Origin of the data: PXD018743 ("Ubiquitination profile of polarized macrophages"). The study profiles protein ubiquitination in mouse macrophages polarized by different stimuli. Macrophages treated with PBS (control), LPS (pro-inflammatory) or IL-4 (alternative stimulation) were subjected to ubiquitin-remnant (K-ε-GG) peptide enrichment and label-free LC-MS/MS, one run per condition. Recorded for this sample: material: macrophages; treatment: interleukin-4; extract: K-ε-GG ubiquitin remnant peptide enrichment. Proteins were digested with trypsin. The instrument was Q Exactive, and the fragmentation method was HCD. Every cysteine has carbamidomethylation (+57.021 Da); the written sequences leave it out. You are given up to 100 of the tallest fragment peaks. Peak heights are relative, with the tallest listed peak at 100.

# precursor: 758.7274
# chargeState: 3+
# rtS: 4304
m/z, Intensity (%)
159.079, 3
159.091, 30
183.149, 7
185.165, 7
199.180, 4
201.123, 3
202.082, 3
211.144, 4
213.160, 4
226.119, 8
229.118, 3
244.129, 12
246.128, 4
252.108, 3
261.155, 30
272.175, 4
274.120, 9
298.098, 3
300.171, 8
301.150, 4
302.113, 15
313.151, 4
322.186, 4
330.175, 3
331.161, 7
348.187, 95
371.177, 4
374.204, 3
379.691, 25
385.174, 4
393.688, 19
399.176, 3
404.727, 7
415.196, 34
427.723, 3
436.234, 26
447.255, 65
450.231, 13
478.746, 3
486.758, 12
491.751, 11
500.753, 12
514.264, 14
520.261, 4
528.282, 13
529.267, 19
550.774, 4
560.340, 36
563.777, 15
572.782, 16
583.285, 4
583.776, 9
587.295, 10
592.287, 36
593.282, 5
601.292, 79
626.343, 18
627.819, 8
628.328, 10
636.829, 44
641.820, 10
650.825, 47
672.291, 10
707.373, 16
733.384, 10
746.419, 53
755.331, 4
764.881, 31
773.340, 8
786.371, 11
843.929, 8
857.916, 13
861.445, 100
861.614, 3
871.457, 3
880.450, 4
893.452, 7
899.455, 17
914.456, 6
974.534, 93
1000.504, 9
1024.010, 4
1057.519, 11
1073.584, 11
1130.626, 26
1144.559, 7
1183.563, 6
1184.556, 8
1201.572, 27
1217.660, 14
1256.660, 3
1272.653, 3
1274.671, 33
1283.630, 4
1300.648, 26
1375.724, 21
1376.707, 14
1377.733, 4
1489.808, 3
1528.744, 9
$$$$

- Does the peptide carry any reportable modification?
  Negative.

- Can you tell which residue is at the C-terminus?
  Lysine, written K.

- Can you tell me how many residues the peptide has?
  Its length is 20 residues.

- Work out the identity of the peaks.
  261.155 y_2 +NK, 348.187 y_3 +S, 447.255 y_4 +V, 560.340 y_5 +L, 746.419 y_6 +W, 861.445 y_7 +D, 974.534 y_8 +I, 1073.584 y_9 +V, 1130.626 y_10 +G, 1217.660 y_11 +S, 1274.671 y_12 +G, 1375.724 y_13 +T, 893.452 y_16 2+ +HCL, 1024.010 y_18 2+ +FN, 626.343 b_5, 786.371 b_6 +C, 393.688 b_6 2+, 899.455 b_7 +L, 450.231 b_7 2+, 1000.504 b_8 +T, 500.753 b_8 2+, 1057.519 b_9 +G, 529.267 b_9 2+, 1144.559 b_10 +S, 572.782 b_10 2+, 1201.572 b_11 +G, 601.292 b_11 2+, 1300.648 b_12 +V, 650.825 b_12 2+, 707.373 b_13 2+ +I, 1528.744 b_14 +D, 764.881 b_14 2+, 857.916 b_15 2+ +W, 914.456 b_16 2+ +L, 244.129 y_2-NH3, 330.175 y_3-H2O, 331.161 y_3-NH3, 1256.660 y_12-H2O, 211.144 b_2-NH3, 385.174 b_6-NH3 2+, 491.751 b_8-H2O 2+, 520.261 b_9-H2O 2+, 563.777 b_10-H2O 2+, 1183.563 b_11-H2O, 1184.556 b_11-NH3, 592.287 b_11-H2O 2+, 1283.630 b_12-NH3, 641.820 b_12-H2O 2+, 871.457 a_7, 1272.653 a_12, 185.165 int. VI-CO, 201.123 int. ID-CO, 202.082 int. SN, 213.160 int. VI, 229.118 int. ID, 246.128 int. CL-CO, 252.108 int. NH, 272.175 int. WL-CO, 274.120 int. CL, 298.098 int. HC, 300.171 int. WL, 301.150 int. VSN, 302.113 int. DW, 399.176 int. FNH, 415.196 int. IDW, 514.264 int. VIDW, 528.282 int. IDWL, 159.091 Imm-W

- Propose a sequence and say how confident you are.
  KVFNHCLTGSGVIDWLVSNK (0.99)

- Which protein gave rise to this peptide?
  Pleckstrin (Plek, Q9JHK5), residues 150 to 169.

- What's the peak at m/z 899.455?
  That's b_7 at m/z 899.455, in other words the first 7 residues (KVFNHCL), charge 1+.